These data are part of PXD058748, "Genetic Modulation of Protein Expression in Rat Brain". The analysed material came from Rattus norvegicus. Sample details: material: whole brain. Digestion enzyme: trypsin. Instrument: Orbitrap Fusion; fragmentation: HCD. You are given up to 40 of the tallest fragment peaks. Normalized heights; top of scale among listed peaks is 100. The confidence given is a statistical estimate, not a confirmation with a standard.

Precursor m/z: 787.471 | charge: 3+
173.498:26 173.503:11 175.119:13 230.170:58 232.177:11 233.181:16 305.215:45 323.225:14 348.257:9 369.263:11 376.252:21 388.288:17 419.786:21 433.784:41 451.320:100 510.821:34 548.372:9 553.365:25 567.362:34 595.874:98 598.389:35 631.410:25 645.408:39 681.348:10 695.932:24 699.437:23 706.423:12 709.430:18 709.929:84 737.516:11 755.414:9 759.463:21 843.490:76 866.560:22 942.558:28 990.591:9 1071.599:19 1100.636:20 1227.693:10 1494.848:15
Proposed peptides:
  (tmtpro)-K(tmtpro)EPGLGVEVGSTFK(tmtpro), 0.99
Formula: C89[13C]21H181N19[15N]6O30
Theoretical neutral mass: 2359.3933 Da
Intensity explained: 66%
Bond coverage: 11 of 13
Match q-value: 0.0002
Protein match: PNMA family member 8A (Pnma8a, A0ABK0LV36)
Position in protein: 199-212
Species: Rattus norvegicus
Order not fixed by the main ion series: P3-G4, G10-S11
Fragment ions: 305.215 -> intact tag, 369.263 -> b1^2, 433.784 -> b2^2, 451.320 -> y1, 510.821 -> b4^2, 567.362 -> b5^2, 595.874 -> b6^2, 598.389 -> y2, 645.408 -> b7^2, 699.437 -> y3, 709.929 -> b8^2, 737.516 -> b1, 759.463 -> b9^2, 843.490 -> y5, 866.560 -> b2, 942.558 -> y6, 1071.599 -> y7, 1227.693 -> y9, 1494.848 -> y12